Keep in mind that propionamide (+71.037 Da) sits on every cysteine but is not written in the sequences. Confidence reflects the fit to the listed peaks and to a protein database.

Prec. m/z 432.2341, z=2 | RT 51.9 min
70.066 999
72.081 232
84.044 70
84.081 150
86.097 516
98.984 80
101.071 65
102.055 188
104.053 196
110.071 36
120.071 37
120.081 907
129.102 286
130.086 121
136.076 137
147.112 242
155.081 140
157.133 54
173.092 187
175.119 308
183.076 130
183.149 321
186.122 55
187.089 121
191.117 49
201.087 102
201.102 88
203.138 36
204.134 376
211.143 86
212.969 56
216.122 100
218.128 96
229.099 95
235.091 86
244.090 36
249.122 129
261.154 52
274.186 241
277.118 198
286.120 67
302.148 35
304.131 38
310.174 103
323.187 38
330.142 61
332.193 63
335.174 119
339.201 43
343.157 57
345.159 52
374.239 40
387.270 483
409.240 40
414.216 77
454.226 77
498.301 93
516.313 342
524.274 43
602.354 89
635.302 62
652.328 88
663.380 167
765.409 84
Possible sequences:
- EAFELVR | very high
Chemical formula: C39H62N10O12; Mass error: -1.4 ppm; Matched intensity: 46%; Protein match: Alanine--glyoxylate aminotransferase 2, mitochondrial (AGXT2, Q17QF0); Protein's organism: Bos taurus; Observed mass: 862.454 Da; Order taken from the database: E1-A2
Interpreted peaks:
* 120.081 = Imm-F
* 86.097 = Imm-L/I
* 387.270 = y3
* 516.313 = y4
* 175.119 = y1
* 274.186 = y2
* 72.081 = Imm-V
* 277.118 = int(FE)
* 102.055 = a1
* 173.092 = a2
* 663.380 = y5
* 183.076 = b2-H2O
* 249.122 = int(FE-CO)
* 201.087 = b2
* 498.301 = y4-H2O
* 84.044 = Imm-E-H2O
* 332.193 = y5^2
* 330.142 = b3-H2O
* 323.187 = y5-H2O^2

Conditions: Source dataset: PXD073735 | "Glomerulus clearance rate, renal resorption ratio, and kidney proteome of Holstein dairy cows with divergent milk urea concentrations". Derived from Bos taurus. Recorded for this sample: strain: German Holstein; material: kidney cortex and medulla; medium: total mixed ration, 15% crude protein. Protein digestion was performed with trypsin. The experiment used Q Exactive HF as its mass spectrometer.